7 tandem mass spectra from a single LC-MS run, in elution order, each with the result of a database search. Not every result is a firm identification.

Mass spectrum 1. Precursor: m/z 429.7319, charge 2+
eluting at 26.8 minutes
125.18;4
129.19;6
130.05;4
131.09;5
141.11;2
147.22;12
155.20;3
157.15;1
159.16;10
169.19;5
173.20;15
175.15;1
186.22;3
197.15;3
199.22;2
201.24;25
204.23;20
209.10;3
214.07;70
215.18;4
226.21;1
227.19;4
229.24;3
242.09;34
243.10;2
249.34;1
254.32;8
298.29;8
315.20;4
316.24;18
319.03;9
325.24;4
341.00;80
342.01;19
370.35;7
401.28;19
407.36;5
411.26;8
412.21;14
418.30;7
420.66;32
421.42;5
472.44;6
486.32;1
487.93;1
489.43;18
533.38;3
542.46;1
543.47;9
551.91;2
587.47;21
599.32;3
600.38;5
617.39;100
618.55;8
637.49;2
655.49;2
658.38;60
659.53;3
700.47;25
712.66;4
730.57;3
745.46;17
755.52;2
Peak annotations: 658.38 -> y6, 420.66 -> prec-18^2, 201.24 -> b2, 204.23 -> y2, 401.28 -> a4, 316.24 -> b3, 745.46 -> y7, 173.20 -> a2, 147.22 -> y1, 543.47 -> y5, 411.26 -> b4-18, 298.29 -> b3-18, 129.19 -> y1-18, 315.20 -> y3-18, 659.53 -> y6 iso1, 186.22 -> y2-18, 655.49 -> b6
Rank 1: LSDIPEGK - 0.85
Formula: C37H63N9O14
Theoretical neutral mass: 857.4494 Da
Error: -0.2 ppm
Backbone bonds with an ion: 5 of 7
Neutral mass: 857.449 Da

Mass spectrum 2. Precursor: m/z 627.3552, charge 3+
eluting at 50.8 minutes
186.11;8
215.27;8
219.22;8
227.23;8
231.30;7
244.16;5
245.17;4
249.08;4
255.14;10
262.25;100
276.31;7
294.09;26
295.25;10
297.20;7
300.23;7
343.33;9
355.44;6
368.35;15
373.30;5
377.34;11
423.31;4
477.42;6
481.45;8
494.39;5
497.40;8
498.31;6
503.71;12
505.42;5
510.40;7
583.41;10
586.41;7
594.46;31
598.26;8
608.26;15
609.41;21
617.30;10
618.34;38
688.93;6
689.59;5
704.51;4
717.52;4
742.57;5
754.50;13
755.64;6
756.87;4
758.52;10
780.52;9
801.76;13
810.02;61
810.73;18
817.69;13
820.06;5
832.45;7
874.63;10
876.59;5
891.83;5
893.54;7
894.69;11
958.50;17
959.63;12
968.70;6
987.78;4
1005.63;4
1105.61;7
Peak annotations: 262.25 -> y2, 810.02 -> b15^2, 618.34 -> y5, 754.50 -> y14^2, 817.69 -> y7, 503.71 -> y14^3 or b9^2, 377.34 -> y3, 874.63 -> y8, 780.52 -> b7, 510.40 -> b4, 893.54 -> b8, 586.41 -> y11^2, 820.06 -> y15^2, 689.59 -> y6, 494.39 -> y9^2, 505.42 -> y4, 373.30 -> b3, 987.78 -> y9
Rank 1: KLMHQAALLGQALKDSR - 0.99
Formula: C81H142N26O23S
Theoretical neutral mass: 1879.0462 Da
Error: -1.3 ppm
Backbone bonds with an ion: 13 of 16
Neutral mass: 1879.044 Da

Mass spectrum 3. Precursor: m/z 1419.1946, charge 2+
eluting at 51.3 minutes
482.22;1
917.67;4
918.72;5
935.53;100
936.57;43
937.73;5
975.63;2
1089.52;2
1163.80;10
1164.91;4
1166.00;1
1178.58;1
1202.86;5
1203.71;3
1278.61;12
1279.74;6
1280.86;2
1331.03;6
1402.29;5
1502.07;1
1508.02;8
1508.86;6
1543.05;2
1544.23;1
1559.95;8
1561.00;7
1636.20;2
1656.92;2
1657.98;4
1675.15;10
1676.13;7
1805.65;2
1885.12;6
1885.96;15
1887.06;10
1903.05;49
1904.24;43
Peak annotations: 935.53 -> y8, 1903.05 -> b17, 936.57 -> y8 iso1, 1904.24 -> b17 iso1, 1885.96 -> b17-17, 1278.61 -> y11, 1163.80 -> y10, 1887.06 -> b17-17 iso1, 1675.15 -> b15, 1559.95 -> b14, 1508.02 -> y14, 1676.13 -> b15 iso1, 1561.00 -> b14 iso1, 1885.12 -> b17-18, 1331.03 -> b11, 1508.86 -> y14 iso1, 1279.74 -> y11 iso1, 918.72 -> y8-17, 1202.86 -> b10, 1657.98 -> b15-17, 917.67 -> y8-18, 1164.91 -> y10 iso1, 1203.71 -> b10 iso1, 1636.20 -> y15, 975.63 -> b8, 1089.52 -> b9, 1543.05 -> b14-17, 1656.92 -> b15-18, 1544.23 -> b14-17 iso1
Rank 1: HKTDLNHENLKGGDDLDPNYVLSSR - 0.90
Formula: C120H189N37O43
Theoretical neutral mass: 2836.3740 Da
Error: +0.2 ppm
Backbone bonds with an ion: 7 of 24
Neutral mass: 2836.375 Da

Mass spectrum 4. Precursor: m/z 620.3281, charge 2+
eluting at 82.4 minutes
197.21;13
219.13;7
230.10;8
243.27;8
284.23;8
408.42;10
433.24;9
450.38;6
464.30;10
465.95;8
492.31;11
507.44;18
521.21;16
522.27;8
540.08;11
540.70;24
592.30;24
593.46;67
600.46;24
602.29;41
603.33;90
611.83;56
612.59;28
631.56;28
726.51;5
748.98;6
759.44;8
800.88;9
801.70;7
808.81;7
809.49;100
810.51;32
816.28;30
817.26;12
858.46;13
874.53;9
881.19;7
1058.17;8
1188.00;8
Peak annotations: -
Rank 1: unidentified
Neutral mass: 1238.642 Da

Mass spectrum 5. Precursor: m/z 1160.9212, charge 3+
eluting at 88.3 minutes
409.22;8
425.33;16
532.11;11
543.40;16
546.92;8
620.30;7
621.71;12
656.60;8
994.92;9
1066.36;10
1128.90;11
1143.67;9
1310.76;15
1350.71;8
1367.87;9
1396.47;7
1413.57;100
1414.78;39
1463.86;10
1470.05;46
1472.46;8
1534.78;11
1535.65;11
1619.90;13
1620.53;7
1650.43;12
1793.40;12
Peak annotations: 1413.57 -> y28^2, 1470.05 -> y29^2, 543.40 -> b5, 425.33 -> y8^2, 1793.40 -> b18, 1535.65 -> y14 iso1, 1534.78 -> y14, 1463.86 -> y13, 994.92 -> y19^2, 546.92 -> y10^2, 656.60 -> b6
Rank 1: AITQELPSLLGSIGLGKNPGAPNC(+57.02)DKTGC(+57.02)GETPK - 0.90
Formula: C147H246N42O51S2
Theoretical neutral mass: 3479.7389 Da
Error: +0.8 ppm
Backbone bonds with an ion: 8 of 33
Neutral mass: 3479.742 Da

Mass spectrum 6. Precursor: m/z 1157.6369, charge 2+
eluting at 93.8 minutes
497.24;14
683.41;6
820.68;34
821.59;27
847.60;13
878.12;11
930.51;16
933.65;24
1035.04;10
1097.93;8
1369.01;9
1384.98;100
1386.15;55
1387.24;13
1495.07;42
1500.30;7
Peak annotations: 1384.98 -> y13, 1386.15 -> y13 iso1, 1495.07 -> b15, 820.68 -> y8, 933.65 -> y9, 930.51 -> b10, 497.24 -> b6-18, 1500.30 -> y14
Rank 1: SGSLAVDNADPILKIPFASIASK - 0.60
Neutral mass: 2313.259 Da

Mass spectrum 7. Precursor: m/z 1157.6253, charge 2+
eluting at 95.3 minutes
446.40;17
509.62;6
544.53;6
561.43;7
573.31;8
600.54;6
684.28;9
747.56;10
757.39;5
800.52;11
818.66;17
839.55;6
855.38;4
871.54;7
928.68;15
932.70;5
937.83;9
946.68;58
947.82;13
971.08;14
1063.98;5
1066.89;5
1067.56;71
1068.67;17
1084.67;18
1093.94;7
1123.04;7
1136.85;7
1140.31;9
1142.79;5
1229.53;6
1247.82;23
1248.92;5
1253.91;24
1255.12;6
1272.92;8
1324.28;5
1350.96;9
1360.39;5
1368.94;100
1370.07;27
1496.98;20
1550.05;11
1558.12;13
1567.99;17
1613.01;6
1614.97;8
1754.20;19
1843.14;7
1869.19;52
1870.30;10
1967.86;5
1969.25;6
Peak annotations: 1368.94 -> b11, 1067.56 -> b9, 946.68 -> y8, 1869.19 -> b15, 1370.07 -> b11 iso1, 1253.91 -> b10, 1247.82 -> y10, 1496.98 -> b12, 1754.20 -> b14, 1084.67 -> b18^2, 1068.67 -> b9 iso1, 446.40 -> y4, 1567.99 -> b13, 818.66 -> y7, 928.68 -> y8-18 or y15-18^2, 947.82 -> y8 iso1, 800.52 -> y7-18, 1550.05 -> b13-18, 747.56 -> y6, 1870.30 -> b15 iso1, 937.83 -> y15^2, 1350.96 -> b11-18, 1614.97 -> y13-17, 561.43 -> y5, 839.55 -> b7, 544.53 -> y5-17, 1248.92 -> y10 iso1
Rank 1: ILVDLERLDWDKAWDVTVK - 0.99
Formula: C107H168N26O31
Theoretical neutral mass: 2313.2369 Da
Error: -0.4 ppm
Backbone bonds with an ion: 10 of 18
Neutral mass: 2313.236 Da

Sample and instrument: The six runs appear to be processed protein search outputs from a series of related acquisitions on one instrument. The enzyme used for digestion was trypsin. Fragment m/z values are accurate only to about 0.5.